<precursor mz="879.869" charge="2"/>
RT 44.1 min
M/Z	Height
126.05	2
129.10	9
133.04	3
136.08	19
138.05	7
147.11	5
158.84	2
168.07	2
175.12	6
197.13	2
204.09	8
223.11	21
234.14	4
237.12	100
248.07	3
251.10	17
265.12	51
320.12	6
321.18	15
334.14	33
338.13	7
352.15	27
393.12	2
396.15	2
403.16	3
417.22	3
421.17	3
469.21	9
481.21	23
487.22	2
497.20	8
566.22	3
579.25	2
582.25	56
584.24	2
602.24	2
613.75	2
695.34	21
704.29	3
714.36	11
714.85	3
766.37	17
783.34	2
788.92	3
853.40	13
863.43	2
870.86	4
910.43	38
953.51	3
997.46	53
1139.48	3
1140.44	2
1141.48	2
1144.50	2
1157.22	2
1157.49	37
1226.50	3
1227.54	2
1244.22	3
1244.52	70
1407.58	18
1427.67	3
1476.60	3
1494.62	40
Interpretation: TYSYSC(+57.02)SGSAITC(+57.02)SSK
ID confidence: secure
Could also be: nothing close
Formula: C71H111N19O29S2; Monoisotopic mass: 1757.7237 Da; Intensity explained: 88%; Backbone bonds with an ion: 14 of 15; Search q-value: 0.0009; Taxon: Homo sapiens; Precursor neutral mass: 1757.723 Da; Residues whose order the peaks leave open: T1-Y2
Peak identities: y1-H2O+ 129.10, C(cam) immonium 133.04, Y immonium 136.08, y1+ 147.11, int. YS-CO 223.11, y2+ 234.14, a2+ 237.12, int. SC(+57.02) 248.07, int. YS 251.10, b2+ 265.12, int. SYS-H2O 320.12, y3+ 321.18, b3-H2O+ 334.14, int. SYS 338.13, b3+ 352.15, y4+ 481.21, b4-H2O+ 497.20, y11++ 579.25, y5+ 582.25, b5-H2O+ 584.24, b5+ 602.24, y12-H2O++ 613.75, y6+ 695.34, y13++ 704.29, y7+ 766.37, y8+ 853.40, prec-H2O++ 870.86, y9+ 910.43, y10+ 997.46, y11-H2O+ 1139.48, y11+ 1157.49, y12-H2O+ 1226.50, y12+ 1244.52, y13+ 1407.58, y14-H2O+ 1476.60, y14+ 1494.62

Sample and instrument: The proteins had been digested by trypsin.